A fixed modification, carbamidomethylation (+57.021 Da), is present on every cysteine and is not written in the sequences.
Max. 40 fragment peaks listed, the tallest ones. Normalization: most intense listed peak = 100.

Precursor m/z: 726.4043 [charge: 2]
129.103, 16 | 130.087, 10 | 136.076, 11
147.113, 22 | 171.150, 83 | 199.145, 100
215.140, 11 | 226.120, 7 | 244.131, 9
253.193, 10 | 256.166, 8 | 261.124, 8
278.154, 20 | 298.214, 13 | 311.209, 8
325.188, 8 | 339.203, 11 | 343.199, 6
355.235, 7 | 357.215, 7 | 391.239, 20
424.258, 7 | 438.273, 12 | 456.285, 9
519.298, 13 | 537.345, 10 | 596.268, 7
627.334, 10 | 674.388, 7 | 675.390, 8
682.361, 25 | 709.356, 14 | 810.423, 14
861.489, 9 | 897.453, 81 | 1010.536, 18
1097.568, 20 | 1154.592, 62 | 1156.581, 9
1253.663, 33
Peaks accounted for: 129.103: y(1)-H2O, 130.087: y(1)-NH3, 136.076: imm. Y, 147.113: y(1), 171.150: a(2), 199.145: b(2), 226.120: internal VGS-H2O, 244.131: internal VGS, 256.166: internal VVG, 261.124: y(2)-NH3, 278.154: y(2), 298.214: b(3), 343.199: internal VVGS, 355.235: b(4), 357.215: internal VGSL, 391.239: y(3), 424.258: b(5)-H2O, 519.298: y(4), 537.345: b(6)-H2O, 627.334: y(11)²⁺, 682.361: y(5), 810.423: y(6), 897.453: y(7), 1010.536: y(8), 1097.568: y(9), 1154.592: y(10), 1253.663: y(11)
Rank 1: VVVGSLSQYQLMK
ID confidence: almost certain
Mods: none
Molecular formula: C65H110N16O19S
Calculated mass: 1450.7854 Da
Error: +6.0 ppm
Share of listed intensity explained: 84%
Bond coverage: 11 of 12
Protein's organism: Homo sapiens
Residues the ladder does not order: none

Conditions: The origin of the sample is Homo sapiens. Fragmentation: HCD.